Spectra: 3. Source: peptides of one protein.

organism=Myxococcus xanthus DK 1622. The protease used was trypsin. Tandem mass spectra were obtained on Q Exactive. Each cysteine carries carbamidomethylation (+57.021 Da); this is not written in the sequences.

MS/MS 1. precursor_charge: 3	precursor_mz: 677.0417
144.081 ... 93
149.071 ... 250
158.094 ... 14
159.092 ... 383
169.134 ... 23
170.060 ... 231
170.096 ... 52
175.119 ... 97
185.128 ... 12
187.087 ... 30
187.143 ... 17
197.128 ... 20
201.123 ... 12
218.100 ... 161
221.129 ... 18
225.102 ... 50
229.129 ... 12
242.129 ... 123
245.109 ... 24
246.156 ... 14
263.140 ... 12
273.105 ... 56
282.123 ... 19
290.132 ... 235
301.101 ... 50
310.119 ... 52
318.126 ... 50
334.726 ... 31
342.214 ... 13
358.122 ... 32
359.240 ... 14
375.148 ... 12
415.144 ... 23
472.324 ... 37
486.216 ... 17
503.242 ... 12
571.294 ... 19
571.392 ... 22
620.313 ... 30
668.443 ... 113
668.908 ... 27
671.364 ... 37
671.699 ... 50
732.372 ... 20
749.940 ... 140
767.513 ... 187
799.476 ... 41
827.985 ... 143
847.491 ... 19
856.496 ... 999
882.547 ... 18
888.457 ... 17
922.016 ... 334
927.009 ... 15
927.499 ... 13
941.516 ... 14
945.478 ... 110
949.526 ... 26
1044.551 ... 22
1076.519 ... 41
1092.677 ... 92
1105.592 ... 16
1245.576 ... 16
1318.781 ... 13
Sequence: WMGGVYSRPLDVPVLLAR
Estimated confidence: very high, 99%
Peak identities:
ion	m/z
y1	175.119
y2	246.156
y3	359.240
y4	472.324
y5	571.392
y6	668.443
y6^2+	334.726
y7	767.513
y8	882.547
y10	1092.677
y13^2+	749.940
y14^2+	799.476
y15^2+	827.985
y16^2+	856.496
y17^2+	922.016
b2	318.126
b3	375.148
y1-NH3	158.094
y2-NH3	229.129
y3-NH3	342.214
y12-NH3	1318.781
y16-H2O^2+	847.491
b11-NH3	1245.576
a2	290.132
prec-NH3^3+	671.364
internal-VP-CO	169.134
internal-LA	185.128
internal-VP	197.128
internal-VY	263.140
Imm-W	159.092
prec-NH3^3+ iso1	671.699

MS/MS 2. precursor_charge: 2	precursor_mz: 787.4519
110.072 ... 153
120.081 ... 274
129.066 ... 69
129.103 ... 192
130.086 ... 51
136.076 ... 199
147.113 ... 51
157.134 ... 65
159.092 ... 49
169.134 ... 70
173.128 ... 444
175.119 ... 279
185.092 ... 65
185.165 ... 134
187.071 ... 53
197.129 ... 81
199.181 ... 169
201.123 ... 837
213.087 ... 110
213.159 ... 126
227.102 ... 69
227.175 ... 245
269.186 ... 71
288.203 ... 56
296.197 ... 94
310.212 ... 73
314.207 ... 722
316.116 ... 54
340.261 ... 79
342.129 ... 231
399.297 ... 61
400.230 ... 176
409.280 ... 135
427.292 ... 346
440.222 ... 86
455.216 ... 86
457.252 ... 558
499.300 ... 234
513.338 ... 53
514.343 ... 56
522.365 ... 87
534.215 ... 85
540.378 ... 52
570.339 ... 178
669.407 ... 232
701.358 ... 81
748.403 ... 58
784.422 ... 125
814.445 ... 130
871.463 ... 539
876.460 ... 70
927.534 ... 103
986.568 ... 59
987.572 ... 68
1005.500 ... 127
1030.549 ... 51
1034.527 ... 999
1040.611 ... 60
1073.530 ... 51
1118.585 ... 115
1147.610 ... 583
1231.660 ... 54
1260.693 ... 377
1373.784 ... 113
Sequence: TVILLYSDVLGPQR
Estimated confidence: very high, 99%
Peak identities:
ion	m/z
y1	175.119
y3	400.230
y4	457.252
y5	570.339
y6	669.407
y8	871.463
y9	1034.527
y10	1147.610
y11	1260.693
y12	1373.784
b2	201.123
b3	314.207
b4	427.292
b5	540.378
y4-NH3	440.222
b3-H2O	296.197
b4-H2O	409.280
b5-H2O	522.365
a2	173.128
a4	399.297
internal-VI-CO	185.165
internal-IL-CO	199.181
internal-VI	213.159
internal-IL	227.175
internal-ILL	340.261
Imm-Y	136.076

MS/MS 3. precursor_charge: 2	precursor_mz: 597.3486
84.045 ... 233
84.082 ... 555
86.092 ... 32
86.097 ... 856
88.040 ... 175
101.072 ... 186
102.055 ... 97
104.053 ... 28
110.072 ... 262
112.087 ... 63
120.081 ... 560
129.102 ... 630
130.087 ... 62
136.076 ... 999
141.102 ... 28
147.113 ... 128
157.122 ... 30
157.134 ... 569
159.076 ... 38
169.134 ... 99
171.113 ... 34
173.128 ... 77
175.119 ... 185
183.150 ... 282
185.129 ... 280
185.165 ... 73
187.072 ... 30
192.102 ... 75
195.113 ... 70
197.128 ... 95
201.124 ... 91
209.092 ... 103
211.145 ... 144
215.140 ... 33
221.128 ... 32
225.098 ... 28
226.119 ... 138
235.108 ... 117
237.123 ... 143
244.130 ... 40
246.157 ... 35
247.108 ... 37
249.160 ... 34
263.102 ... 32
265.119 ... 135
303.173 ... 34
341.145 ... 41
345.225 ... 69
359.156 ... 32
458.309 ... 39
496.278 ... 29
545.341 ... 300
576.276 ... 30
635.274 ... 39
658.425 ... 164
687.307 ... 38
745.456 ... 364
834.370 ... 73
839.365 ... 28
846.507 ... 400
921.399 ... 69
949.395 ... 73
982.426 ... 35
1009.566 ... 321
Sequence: ALYTSLSIVAR
Estimated confidence: very high, 99%
Peak identities:
ion	m/z
y1	175.119
y2	246.157
y3	345.225
y4	458.309
y5	545.341
y6	658.425
y7	745.456
y8	846.507
y9	1009.566
b2	185.129
y9-H2O^2+	496.278
a2	157.134
internal-VA	171.113
internal-SL-CO	173.128
internal-SL	201.124
internal-YT-CO	237.123
internal-YT-H2O	247.108
internal-YT	265.119
Imm-L/I	86.097
Imm-R-NH3	112.087
Imm-Y	136.076

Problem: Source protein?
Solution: Nucleotidyltransferase family protein (MXAN_1047, Q1DDG5).

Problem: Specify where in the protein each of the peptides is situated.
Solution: TVILLYSDVLGPQR (187-200), WMGGVYSRPLDVPVLLAR (261-278), ALYTSLSIVAR (287-297).

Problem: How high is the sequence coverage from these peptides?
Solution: Residues covered: 43; residues in the protein: 351; coverage: 12%.